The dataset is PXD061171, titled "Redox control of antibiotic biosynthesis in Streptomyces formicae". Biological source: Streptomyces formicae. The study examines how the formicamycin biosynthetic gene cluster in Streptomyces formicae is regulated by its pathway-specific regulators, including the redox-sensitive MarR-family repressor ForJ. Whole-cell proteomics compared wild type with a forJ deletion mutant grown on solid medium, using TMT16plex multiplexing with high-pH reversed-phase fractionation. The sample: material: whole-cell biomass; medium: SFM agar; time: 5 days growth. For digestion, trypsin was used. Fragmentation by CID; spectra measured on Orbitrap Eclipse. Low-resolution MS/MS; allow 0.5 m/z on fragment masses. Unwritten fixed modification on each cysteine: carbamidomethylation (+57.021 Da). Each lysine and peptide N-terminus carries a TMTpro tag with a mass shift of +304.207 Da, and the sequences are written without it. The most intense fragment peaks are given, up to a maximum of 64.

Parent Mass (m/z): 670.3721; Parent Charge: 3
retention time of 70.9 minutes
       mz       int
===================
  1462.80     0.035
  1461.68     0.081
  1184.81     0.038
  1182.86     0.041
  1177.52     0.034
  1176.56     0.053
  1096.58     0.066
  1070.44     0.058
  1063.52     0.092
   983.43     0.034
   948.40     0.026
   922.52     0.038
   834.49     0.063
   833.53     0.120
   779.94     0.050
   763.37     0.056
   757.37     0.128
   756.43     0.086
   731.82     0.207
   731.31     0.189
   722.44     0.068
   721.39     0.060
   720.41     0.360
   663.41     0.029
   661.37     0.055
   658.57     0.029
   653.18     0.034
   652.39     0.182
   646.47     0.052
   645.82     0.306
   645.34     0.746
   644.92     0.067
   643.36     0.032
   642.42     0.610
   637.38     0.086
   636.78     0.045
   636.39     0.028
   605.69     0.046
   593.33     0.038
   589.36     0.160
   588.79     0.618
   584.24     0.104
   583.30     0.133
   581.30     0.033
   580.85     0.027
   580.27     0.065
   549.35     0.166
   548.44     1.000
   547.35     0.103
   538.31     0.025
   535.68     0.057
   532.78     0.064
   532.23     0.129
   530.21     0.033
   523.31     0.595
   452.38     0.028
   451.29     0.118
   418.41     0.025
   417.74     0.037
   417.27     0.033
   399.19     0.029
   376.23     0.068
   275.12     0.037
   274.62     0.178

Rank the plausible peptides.
EISEANDILGDPK, high

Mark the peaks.
451.29 y1; 548.44 y2; 663.41 y3; 720.41 y4; 833.53 y5; 417.27 y5 2+; 547.35 b2; 763.37 b4; 834.49 b5; 948.40 b6; 1063.52 b7; 532.23 b7 2+; 1176.56 b8; 645.34 b9 2+; 1461.68 b11; 731.31 b11 2+; 523.31 b7-H2O 2+; 636.39 b9-H2O 2+; 722.44 b11-H2O 2+; 274.62 y2 2+ or b2 2+; 588.79 b8 2+ or y8 2+; 452.38 y1 13C; 549.35 y2 13C; 721.39 y4 13C; 1177.52 b8 13C

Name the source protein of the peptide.
Chaperone protein DnaJ (dnaJ, A0A291QCA4), residues 54 to 66.

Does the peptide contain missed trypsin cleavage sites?
No site was missed.

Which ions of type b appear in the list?
b2, b4, b5, b6, b7, b8, b9 and b11.